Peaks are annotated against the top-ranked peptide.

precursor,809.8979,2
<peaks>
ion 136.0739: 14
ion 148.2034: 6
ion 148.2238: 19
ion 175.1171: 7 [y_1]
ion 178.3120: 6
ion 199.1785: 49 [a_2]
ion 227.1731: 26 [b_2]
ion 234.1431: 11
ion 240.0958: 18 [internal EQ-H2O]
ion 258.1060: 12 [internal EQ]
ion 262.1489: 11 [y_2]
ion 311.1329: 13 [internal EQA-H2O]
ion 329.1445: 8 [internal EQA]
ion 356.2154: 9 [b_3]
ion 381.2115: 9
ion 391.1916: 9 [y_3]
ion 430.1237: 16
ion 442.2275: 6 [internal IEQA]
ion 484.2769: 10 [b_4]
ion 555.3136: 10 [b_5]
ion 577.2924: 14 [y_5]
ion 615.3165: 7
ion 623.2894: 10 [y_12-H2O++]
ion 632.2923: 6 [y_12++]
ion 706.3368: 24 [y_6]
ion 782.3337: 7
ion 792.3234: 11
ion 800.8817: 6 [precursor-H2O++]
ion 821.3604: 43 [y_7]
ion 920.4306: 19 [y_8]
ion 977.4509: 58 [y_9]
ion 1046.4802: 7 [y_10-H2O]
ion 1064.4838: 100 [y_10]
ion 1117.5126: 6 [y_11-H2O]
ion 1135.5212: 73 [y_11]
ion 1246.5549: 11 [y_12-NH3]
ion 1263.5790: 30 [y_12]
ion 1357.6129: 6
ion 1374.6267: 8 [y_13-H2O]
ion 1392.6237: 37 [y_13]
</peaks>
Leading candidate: LIEQASGVDESVESR
Probability correct: 60%
Other possibilities: IIEQASGVDESVESR (35%)
These differ only by I and L, which have the same mass.

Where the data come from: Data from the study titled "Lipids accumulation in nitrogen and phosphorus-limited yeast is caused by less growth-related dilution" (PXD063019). Organisms in this study: Yarrowia lipolytica and Rhodotorula toruloides. Recorded for this sample: strain: IFO0880; material: cells; method: label-free data-dependent acquisition, Orbitrap Fusion Lumos. For digestion, trypsin was used. Method used for fragmentation: HCD.